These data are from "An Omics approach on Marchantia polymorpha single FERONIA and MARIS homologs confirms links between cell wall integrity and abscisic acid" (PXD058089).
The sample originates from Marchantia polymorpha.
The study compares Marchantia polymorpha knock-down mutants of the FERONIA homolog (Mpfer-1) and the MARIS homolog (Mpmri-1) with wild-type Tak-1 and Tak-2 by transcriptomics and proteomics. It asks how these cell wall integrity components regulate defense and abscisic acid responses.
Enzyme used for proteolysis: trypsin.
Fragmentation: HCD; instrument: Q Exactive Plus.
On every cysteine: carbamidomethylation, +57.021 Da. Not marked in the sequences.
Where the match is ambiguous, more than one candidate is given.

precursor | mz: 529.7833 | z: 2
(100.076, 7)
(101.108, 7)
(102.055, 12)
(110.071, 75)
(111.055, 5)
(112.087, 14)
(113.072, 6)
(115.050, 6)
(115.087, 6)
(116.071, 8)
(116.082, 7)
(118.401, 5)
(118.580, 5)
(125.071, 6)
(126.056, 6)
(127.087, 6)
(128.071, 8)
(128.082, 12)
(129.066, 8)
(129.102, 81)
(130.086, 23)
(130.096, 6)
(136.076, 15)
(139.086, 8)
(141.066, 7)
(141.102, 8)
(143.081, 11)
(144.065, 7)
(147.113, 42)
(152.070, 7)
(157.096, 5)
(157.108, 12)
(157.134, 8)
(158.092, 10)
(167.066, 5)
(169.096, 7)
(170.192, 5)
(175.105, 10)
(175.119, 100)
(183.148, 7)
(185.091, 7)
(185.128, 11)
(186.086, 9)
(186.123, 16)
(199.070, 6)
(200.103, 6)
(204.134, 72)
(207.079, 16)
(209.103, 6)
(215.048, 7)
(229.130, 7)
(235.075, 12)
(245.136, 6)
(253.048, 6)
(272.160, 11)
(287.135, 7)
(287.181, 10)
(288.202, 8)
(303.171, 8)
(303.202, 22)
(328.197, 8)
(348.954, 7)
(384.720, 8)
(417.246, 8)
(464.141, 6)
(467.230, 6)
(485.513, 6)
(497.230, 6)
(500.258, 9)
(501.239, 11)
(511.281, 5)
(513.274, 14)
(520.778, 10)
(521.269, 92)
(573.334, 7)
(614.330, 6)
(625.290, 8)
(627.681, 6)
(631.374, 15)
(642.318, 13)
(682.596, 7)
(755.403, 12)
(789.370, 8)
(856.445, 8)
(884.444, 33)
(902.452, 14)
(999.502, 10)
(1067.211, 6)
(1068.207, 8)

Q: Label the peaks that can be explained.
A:
ion	m/z
Imm-E	102.055
Imm-R-NH3	112.087
y1-H2O	157.108
y1-NH3	158.092
y1	175.119
y2-NH3	287.135
y3	417.246
b4	513.274
precursor-H2O++	520.778
precursor-NH3++	521.269
b5-NH3	625.290
b5	642.318
b6	755.403
y6	789.370
a7	856.445
b7	884.444
y7	902.452

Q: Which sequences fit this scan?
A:
1. RLNEEIER - very likely, 90%
2. REGVAELER - long shot, 5%
The fragments do not clearly separate these candidates.

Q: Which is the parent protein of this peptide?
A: Cullin family profile domain-containing protein (AXG93_1175s1200, A0A176VMM1), residues 231 to 238.

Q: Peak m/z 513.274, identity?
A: The ion b4 accounts for m/z 513.274: the first 4 residues (RLNE), charge 1+.

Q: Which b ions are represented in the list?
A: b4, b5, b6 and b7.